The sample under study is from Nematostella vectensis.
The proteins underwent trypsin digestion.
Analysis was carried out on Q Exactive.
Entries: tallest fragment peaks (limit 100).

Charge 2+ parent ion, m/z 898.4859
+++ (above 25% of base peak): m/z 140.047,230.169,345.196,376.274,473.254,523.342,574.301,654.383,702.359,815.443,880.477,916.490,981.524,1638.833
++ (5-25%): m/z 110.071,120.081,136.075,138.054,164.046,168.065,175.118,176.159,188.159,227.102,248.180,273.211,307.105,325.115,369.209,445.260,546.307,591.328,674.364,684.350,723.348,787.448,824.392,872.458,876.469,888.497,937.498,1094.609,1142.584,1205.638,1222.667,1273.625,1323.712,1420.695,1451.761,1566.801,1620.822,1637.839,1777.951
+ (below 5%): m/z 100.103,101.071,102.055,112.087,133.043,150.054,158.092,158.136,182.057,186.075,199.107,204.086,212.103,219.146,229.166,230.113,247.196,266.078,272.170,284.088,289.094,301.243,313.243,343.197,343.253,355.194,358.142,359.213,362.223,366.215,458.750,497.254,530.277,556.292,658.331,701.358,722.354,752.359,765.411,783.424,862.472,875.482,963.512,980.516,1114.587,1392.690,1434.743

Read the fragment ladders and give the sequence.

Since the precursor at m/z 898.4859 has charge 2+, its neutral mass is 1794.957 Da.

Starting from water plus a proton (19.018), the y series reads from the C-terminus:
y1 376.274: +357.256 = K(+229.16)
y2 523.342: +147.068 = F
y3 654.383: +131.041 = M
y4 783.424: +129.041 = E
y5 880.477: +97.053 = P
y6 981.524: +101.047 = T
y7 1094.609: +113.085 = L/I
y8 1222.667: +128.058 = Q
y9 1323.712: +101.045 = T
y10 1451.761: +128.049 = Q
Delta (MH+ - last y): 344.20 = D with the terminal +229.16

b series, read from the N-terminus, starting from a proton (1.007):
b1 345.196: +344.189 = D with the terminal +229.16
b2 473.254: +128.058 = Q
b3 574.301: +101.047 = T
b4 702.359: +128.058 = Q
b5 815.443: +113.084 = L/I
b6 916.490: +101.047 = T
b8 1142.584: +226.094 = possibly E + P
b9 1273.625: +131.041 = M
b10 1420.695: +147.070 = F
Interval from the last b ion to the full peptide (MH+ less H2O): 357.26 = K(+229.16)

Result: [+229.1629]-DQTQITPEMFK[+229.1629], 1794.959 Da (calculated). Note that the steps do not separate L from I.

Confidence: secure
Interpreted peaks: 230.169 = intact tag, 880.477 = y5, 702.359 = b4, 815.443 = b5, 376.274 = y1, 916.490 = b6, 981.524 = y6, 345.196 = b1, 523.342 = y2, 574.301 = b3, 473.254 = b2, 654.383 = y3, 1094.609 = y7, 1142.584 = b8, 787.448 = a5, 674.364 = a4, 445.260 = a2, 546.307 = a3, 1323.712 = y9, 1222.667 = y8, 888.497 = a6, 120.081 = immonium F, 227.102 = int(PE), 1273.625 = b9, 1205.638 = y8-NH3, 1451.761 = y10, 684.350 = b4-H2O, 1420.695 = b10, 783.424 = y4, 358.142 = int(PEM), 1114.587 = a8, 1434.743 = y10-NH3, 230.113 = int(QT), 101.071 = immonium Q, 1392.690 = a10, 556.292 = b3-H2O, 343.197 = int(TQI), 102.055 = immonium E, 765.411 = y4-H2O, 212.103 = int(QT-H2O), 862.472 = y5-H2O, 199.107 = int(TP), 963.512 = y6-H2O